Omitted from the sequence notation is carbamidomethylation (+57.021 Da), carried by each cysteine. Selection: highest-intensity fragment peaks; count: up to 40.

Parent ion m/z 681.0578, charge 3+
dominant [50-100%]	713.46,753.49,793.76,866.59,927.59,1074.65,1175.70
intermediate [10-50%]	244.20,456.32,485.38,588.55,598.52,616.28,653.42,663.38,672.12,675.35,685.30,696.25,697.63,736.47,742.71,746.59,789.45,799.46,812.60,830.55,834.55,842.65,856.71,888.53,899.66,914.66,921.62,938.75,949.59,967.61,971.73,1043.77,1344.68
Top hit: KLDVPEALTFDDVLLKPK
Match confidence: 99%
Also possible: none in contention
Mods: none | Molecular formula: C95H157N21O28 | Calculated monoisotopic mass: 2040.1507 Da | Precursor error: +0.4 ppm | Matched intensity: 56% | Bonds covered: 10 of 17 | Peptide ends: one end was not made by the enzyme | Order not fixed by the main ion series: K1-V4, P5-A7, L15-K16, P17-K18
Assigned peaks: {"b7+": 753.49, "y9+": 1074.65, "b8+": 866.59, "y14++": 793.76, "y8+": 927.59, "y10+": 1175.70, "b13-H2O++": 713.46, "y5+": 598.52, "b9+": 967.61, "precursor-H2O+++": 675.35, "b12+": 1344.68, "b16++": 899.66, "y7+": 812.60, "y6+": 697.63, "b4+": 456.32, "y2+": 244.20, "y10++": 588.55, "y4+": 485.38}

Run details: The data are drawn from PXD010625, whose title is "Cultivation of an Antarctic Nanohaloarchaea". Conditions of this sample: run type: fraction series; organism: Candidatus Nanohaloarchaeum antarcticus with Halorubrum lacusprofundi (enrichment co-culture); material: cells (whole cell protein extract); extract: SDS-PAGE gel slice, in-gel trypsin digest; fraction: gel slice 52-95 kDa. The digestion used trypsin. Acquisition instrument: Orbitrap Fusion Lumos. Fragment tolerance: 0.5 m/z.